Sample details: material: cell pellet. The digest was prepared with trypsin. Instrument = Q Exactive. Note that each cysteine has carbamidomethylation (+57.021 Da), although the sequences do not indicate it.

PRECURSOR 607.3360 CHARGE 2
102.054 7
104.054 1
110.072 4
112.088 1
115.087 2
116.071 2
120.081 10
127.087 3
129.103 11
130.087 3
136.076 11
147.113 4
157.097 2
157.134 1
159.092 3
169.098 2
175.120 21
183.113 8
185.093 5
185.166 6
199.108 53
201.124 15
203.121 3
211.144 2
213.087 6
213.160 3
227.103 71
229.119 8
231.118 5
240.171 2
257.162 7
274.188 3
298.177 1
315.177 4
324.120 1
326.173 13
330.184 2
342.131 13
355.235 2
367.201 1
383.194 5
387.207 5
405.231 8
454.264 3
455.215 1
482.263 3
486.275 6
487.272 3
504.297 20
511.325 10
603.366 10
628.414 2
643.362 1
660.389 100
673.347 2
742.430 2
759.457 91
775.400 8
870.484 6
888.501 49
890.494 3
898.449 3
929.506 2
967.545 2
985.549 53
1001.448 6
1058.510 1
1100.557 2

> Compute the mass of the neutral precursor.
It is 1212.657 Da, since (m/z − 1.00728) × 2 gives that value.

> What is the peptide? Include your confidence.
* IDPEVGVVMVR [0.99]

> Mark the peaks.
y(6) at 660.389, y(7) at 759.457, internal PE at 227.103, internal PE-CO at 199.108, y(9) at 985.549, y(8) at 888.501, y(1) at 175.120, y(4) at 504.297, a(2) at 201.124, b(3) at 326.173, internal DPE at 342.131, internal VG-CO at 129.103, y(5) at 603.366, b(2) at 229.119, y(3) at 405.231, y(2)-NH3 at 257.162, imm(E) at 102.054, y(8)-H2O at 870.484, internal DP at 213.087, internal DP-CO at 185.093, internal VM at 231.118, internal PEVG at 383.194, internal GVVM at 387.207, y(4)-NH3 at 487.272, internal PEVGV at 482.263, internal VM-CO at 203.121, y(2) at 274.188, y(9)-H2O at 967.545, internal VG at 157.097, internal VGVV at 355.235, y(7)-NH3 at 742.430, internal VVM at 330.184, y(6)-NH3 at 643.362, b(4) at 455.215, imm(M) at 104.054, imm(R-NH3) at 112.088, internal DPE-H2O at 324.120, a(3) at 298.177

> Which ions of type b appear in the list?
b2, b3 and b4.

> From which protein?
Large ribosomal subunit protein uL3 (rplC, A0A0B7H2S9, Treponema phagedenis), residues 176 to 186.

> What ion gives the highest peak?
m/z 660.389: y(6), the last 6 residues (GVVMVR), charge 1+.

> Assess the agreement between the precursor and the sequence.
Taking 607.3341 as the calculated m/z, the error equals +3.1 ppm.